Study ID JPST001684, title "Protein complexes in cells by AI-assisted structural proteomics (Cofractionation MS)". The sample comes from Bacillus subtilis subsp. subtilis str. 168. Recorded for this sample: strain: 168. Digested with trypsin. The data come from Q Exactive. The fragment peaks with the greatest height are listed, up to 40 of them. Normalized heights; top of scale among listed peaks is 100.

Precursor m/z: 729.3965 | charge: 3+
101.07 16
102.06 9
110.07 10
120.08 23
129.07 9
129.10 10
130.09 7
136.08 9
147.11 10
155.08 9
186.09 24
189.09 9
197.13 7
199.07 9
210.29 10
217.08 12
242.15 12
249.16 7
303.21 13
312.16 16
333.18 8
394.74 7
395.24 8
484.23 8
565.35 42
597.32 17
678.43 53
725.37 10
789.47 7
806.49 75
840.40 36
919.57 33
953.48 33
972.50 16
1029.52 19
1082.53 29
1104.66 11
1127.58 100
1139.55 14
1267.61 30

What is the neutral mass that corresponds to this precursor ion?
In daltons, 2185.168, from (m/z − 1.00728) × 3.

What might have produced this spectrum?
AGFAHLQDLEGQIQIYVRK
Probability correct: 99%

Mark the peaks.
[(147.11, "y1 +K"), (303.21, "y2 +R"), (565.35, "y4 +YV"), (678.43, "y5 +I"), (806.49, "y6 +Q"), (919.57, "y7 +I"), (1104.66, "y9 +GQ"), (129.07, "b2 +AG"), (484.23, "b5 +FAH"), (597.32, "b6 +L"), (725.37, "b7 +Q"), (840.40, "b8 +D"), (953.48, "b9 +L"), (1082.53, "b10 +E"), (1139.55, "b11 +G"), (1267.61, "b12 +Q"), (129.10, "y1-H2O"), (130.09, "y1-NH3"), (789.47, "y6-NH3"), (395.24, "y6-NH3^2+"), (101.07, "a2"), (186.09, "int. GQ"), (242.15, "int. LQ"), (102.06, "Imm-E"), (110.07, "Imm-H"), (120.08, "Imm-F"), (136.08, "Imm-Y")]

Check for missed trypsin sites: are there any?
The count is 1, after R18.

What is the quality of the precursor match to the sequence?
Computed m/z 729.3954, giving +1.5 ppm error.